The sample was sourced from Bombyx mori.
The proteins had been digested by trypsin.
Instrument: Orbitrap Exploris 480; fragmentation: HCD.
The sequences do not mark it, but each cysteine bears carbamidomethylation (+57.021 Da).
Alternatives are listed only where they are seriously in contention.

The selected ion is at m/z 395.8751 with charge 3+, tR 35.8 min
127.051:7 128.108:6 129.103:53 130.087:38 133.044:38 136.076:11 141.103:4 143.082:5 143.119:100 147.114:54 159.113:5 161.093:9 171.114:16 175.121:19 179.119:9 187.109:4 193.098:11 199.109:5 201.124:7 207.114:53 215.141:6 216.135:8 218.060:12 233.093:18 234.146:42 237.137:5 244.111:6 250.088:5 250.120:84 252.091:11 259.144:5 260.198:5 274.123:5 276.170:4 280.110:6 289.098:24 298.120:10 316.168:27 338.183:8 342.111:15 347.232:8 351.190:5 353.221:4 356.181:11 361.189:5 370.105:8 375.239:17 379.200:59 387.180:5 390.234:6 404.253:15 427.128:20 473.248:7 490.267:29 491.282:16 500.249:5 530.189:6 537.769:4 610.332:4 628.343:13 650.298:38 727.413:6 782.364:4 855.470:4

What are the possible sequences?
GLCGAVHTGVSK, 0.99

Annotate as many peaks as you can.
y1 147.114 | y2 234.146 | y4 390.234 | y5 491.282 | y6 628.343 | y7 727.413 | y9 855.470 | b2 171.114 | y1-H2O 129.103 | y1-NH3 130.087 | y2-H2O 216.135 | y4-NH3++ 187.109 | y5-H2O++ 237.137 | y6-H2O 610.332 | a2 143.119 | internal CGA 289.098 | internal VHT 338.183 | imm C(cam) 133.044

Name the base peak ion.
The peak at m/z 143.119 belongs to a2, i.e. the first 2 residues (GL), charge 1+, minus CO.

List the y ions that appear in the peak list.
y1, y2, y4, y5, y6, y7 and y9.